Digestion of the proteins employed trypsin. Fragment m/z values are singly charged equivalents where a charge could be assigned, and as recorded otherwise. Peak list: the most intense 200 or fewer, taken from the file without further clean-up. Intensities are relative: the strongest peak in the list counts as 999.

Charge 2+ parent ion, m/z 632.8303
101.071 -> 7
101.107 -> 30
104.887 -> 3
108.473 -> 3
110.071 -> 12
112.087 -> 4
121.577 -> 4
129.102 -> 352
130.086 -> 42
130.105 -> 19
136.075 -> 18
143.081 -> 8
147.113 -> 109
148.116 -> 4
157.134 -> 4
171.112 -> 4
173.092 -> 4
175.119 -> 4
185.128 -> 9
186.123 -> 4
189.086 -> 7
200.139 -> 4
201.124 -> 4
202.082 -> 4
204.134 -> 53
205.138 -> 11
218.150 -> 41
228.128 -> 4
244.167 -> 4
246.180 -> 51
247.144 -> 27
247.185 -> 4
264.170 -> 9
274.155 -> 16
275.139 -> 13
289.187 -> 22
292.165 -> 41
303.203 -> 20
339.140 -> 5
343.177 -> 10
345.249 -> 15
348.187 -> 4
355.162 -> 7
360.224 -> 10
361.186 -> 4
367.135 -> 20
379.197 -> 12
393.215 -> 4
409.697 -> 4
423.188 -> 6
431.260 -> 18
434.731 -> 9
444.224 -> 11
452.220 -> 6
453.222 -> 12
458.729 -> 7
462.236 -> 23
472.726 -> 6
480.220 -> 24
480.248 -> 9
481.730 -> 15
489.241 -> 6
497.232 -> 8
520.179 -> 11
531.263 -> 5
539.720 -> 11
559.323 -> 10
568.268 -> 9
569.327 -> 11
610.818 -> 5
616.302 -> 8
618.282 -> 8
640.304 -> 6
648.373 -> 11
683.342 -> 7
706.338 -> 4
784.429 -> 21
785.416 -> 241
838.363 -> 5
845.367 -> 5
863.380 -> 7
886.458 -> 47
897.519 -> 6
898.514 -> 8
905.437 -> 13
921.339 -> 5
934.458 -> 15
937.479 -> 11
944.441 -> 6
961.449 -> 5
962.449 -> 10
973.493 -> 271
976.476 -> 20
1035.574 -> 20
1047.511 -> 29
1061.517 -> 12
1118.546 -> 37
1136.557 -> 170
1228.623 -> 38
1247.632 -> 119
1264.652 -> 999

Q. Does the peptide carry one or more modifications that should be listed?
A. No, none.

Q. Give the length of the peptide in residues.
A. It has 12 residues.

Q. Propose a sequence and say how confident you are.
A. KYSTPEQAAAAK
Estimated confidence: 99%

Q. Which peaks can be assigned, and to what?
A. imm Q = 101.071 | a1 = 101.107 | y1-H2O = 129.102 | y1-NH3 = 130.086 | y1-H2O isotope = 130.105 | imm Y = 136.075 | int(AA) = 143.081 | y1 = 147.113 | y1 isotope = 148.116 | int(ST) = 189.086 | y2-H2O = 200.139 | y2-NH3 = 201.124 | y2 = 218.150 | a2 = 264.170 | b2-H2O = 274.155 | b2-NH3 = 275.139 | y3 = 289.187 | b2 = 292.165 | int(PEQ) = 355.162 | y4 = 360.224 | b3-H2O = 361.186 | b3 = 379.197 | y8 2+ = 393.215 | y5 = 431.260 | y9-H2O 2+ = 434.731 | b8 2+ = 453.222 | b4-H2O = 462.236 | b4 = 480.248 | int(PEQAA) = 497.232 | y6 = 559.323 | int(PEQAAA) = 568.268 | b6 = 706.338 | y8 = 785.416 | y9 = 886.458 | b8 = 905.437 | y10 = 973.493 | b9 = 976.476 | b10 = 1047.511 | b11 = 1118.546 | y11 = 1136.557 | p = 1264.652

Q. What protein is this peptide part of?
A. AT-hook motif nuclear-localized protein (LOC104215176, A0A1U7VLL0, Nicotiana sylvestris), residues 81 to 92 (not unique: other genes encoding it, 1).

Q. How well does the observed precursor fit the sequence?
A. The error is +0.1 ppm relative to the theoretical m/z of 632.8302.

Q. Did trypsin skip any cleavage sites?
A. 1, located after K1.